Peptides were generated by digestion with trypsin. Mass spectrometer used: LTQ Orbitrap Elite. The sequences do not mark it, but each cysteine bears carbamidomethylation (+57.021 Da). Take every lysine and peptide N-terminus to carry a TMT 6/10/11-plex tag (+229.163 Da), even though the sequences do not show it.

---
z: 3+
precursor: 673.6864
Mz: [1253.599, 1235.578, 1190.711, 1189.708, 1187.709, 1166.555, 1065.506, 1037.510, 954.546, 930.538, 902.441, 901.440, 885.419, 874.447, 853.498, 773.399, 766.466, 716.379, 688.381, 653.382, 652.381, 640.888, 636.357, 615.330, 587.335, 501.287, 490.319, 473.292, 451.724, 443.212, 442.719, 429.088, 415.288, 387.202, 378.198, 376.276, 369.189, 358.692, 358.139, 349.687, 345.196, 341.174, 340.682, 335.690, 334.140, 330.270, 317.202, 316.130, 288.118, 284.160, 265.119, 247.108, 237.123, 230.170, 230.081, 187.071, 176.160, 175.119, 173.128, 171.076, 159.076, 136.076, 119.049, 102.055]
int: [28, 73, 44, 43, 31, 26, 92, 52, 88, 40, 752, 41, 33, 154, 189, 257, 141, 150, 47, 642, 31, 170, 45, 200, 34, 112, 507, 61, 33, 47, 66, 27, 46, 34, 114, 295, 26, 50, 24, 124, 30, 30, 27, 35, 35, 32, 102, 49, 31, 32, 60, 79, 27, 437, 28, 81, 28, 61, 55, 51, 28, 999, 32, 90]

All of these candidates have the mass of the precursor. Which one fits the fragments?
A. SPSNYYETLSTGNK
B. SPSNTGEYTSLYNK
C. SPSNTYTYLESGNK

Which one? B, SPSNTGEYTSLYNK.

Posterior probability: 0.99
Peak labels:
immonium E	102.06
immonium Y	136.08
internal-TG	159.08
internal-GE	187.07
intact tag	230.17
internal-YT-CO	237.12
internal-YT-H2O	247.11
internal-YT	265.12
internal-TGE	288.12
b1	317.20
y1	376.28
a3	473.29
y2	490.32
b3	501.29
a4	587.34
b4	615.33
y3-NH3	636.36
y3	653.38
a5	688.38
b5	716.38
y4	766.47
b6	773.40
y5	853.50
a7	874.45
b7-NH3	885.42
b7	902.44
y6	954.55
a8	1037.51
b8	1065.51
b9	1166.56
b10-H2O	1235.58